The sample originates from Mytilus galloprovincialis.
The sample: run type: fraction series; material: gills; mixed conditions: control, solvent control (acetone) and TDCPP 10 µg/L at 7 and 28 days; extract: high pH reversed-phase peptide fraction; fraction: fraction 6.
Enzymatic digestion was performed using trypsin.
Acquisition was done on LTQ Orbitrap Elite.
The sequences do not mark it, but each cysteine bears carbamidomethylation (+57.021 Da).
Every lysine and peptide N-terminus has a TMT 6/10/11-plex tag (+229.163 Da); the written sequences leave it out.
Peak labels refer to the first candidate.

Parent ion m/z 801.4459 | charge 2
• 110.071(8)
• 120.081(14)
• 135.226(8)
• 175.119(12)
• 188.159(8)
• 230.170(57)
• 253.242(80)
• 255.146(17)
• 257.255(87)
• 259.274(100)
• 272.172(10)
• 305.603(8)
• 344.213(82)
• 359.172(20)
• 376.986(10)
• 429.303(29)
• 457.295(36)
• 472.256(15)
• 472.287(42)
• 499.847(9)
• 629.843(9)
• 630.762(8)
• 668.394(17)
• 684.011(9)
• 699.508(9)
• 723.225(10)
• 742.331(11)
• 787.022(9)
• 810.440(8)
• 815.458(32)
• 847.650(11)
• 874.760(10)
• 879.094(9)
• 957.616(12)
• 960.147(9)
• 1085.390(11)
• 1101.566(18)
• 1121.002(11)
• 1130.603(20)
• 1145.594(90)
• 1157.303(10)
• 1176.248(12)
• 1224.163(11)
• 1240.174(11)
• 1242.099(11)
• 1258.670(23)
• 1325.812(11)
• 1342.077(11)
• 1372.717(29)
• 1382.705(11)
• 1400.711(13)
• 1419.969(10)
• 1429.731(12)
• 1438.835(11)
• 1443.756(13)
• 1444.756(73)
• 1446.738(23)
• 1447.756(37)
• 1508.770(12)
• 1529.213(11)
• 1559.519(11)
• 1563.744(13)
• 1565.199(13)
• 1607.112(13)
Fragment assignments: 175.119 -> y1, 272.172 -> y2, 472.287 -> y4, 1145.594 -> y10, 1258.670 -> y11, 629.843 -> y11++, 344.213 -> b1, 457.295 -> b2, 668.394 -> b4, 815.458 -> b5, 1130.603 -> b8, 255.146 -> y2-NH3, 429.303 -> a2, 359.172 -> internal-PNF, 472.256 -> internal-LPNF, 120.081 -> imm(F), 230.170 -> whole tag
Proposed peptides:
- NLPNFISDVTPR (confident)
Mods: only the fixed ones
Precursor error: -0.2 ppm
Intensity explained: 38%
Bond coverage: 7 of 11
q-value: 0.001
From protein: WD repeat-containing protein 63 (MGAL_10B057139, A0A8B6FPZ4)
Residues: 351-362
Species: Mytilus galloprovincialis
Residues the ladder does not order: P3-N4, I6-D8, V9-T10